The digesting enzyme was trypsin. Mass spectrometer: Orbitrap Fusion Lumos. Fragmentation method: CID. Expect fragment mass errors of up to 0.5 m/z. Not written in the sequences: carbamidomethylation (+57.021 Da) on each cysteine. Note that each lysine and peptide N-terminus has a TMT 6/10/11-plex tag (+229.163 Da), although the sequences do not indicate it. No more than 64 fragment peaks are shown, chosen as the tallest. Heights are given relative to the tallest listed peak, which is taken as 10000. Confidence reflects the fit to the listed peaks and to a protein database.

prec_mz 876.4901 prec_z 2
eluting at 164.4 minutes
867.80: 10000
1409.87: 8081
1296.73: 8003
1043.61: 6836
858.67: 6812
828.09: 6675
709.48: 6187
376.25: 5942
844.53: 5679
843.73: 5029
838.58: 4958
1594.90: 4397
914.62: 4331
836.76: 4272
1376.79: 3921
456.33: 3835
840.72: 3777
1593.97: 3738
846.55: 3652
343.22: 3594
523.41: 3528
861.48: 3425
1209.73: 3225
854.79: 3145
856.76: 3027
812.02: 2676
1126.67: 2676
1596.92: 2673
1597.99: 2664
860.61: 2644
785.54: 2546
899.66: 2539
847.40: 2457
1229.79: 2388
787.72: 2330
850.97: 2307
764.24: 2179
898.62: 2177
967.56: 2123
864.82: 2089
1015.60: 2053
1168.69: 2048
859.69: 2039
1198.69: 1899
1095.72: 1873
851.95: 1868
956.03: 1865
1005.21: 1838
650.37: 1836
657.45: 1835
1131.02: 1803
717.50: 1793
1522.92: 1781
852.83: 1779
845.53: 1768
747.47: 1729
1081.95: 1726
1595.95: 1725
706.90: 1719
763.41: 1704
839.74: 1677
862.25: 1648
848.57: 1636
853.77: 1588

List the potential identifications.
ILSNQEEWFK, 99%

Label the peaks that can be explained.
b1 343.22; y1 376.25; b2 456.33; y2 523.41; b4 657.45; y3 709.48; b5 785.54; y4 838.58; y4 isotope 839.74; parent-H2O++ 867.80; b6 914.62; y5 967.56; a7 1015.60; b7 1043.61; y6 1095.72; y7 1209.73; b8 1229.79; y8 1296.73; b9 1376.79; y9 1409.87

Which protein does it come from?
GRB2-related adapter protein 2 (GRAP2, O75791), residues 27 to 36.

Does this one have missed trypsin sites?
None present.

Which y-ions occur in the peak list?
y1, y2, y3, y4, y5, y6, y7, y8 and y9.

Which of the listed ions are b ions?
b1, b2, b4, b5, b6, b7, b8 and b9.